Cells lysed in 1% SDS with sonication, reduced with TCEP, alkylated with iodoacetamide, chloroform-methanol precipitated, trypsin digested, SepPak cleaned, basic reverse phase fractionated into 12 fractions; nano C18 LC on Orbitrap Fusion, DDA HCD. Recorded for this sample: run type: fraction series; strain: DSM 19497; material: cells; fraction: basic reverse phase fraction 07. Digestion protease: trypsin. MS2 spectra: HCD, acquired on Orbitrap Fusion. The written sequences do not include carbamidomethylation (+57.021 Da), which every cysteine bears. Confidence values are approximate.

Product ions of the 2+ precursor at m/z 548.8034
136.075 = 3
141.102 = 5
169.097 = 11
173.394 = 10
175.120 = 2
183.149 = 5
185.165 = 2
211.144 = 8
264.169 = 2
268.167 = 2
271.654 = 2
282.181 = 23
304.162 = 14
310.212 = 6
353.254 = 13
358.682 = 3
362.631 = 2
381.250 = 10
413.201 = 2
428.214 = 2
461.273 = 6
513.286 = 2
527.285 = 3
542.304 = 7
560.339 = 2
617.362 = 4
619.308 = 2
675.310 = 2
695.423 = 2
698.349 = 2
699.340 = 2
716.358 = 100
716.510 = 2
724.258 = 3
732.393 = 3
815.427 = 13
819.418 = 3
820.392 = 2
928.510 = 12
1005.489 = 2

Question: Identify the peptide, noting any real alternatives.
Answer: {"APLVPSLDER": "99%"}

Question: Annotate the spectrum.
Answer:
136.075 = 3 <?>
141.102 = 5 <a2>
169.097 = 11 <b2>
173.394 = 10 <?>
175.120 = 2 <y1>
183.149 = 5 <PL-CO internal>
185.165 = 2 <?>
211.144 = 8 <PL internal>
264.169 = 2 <b3-H2O>
268.167 = 2 <?>
271.654 = 2 <?>
282.181 = 23 <b3>
304.162 = 14 <y2>
310.212 = 6 <PLV internal>
353.254 = 13 <a4>
358.682 = 3 <y6++>
362.631 = 2 <?>
381.250 = 10 <b4>
413.201 = 2 <PSLD internal>
428.214 = 2 <?>
461.273 = 6 <?>
513.286 = 2 <y9++>
527.285 = 3 <?>
542.304 = 7 <?>
560.339 = 2 <?>
617.362 = 4 <?>
619.308 = 2 <y5>
675.310 = 2 <?>
695.423 = 2 <?>
698.349 = 2 <y6-H2O>
699.340 = 2 <?>
716.358 = 100 <y6>
716.510 = 2 <?>
724.258 = 3 <?>
732.393 = 3 <?>
815.427 = 13 <y7>
819.418 = 3 <?>
820.392 = 2 <?>
928.510 = 12 <y8>
1005.489 = 2 <?>

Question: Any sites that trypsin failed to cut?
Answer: None.

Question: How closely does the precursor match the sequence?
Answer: The error is -0.2 ppm, given a calculated m/z of 548.8035.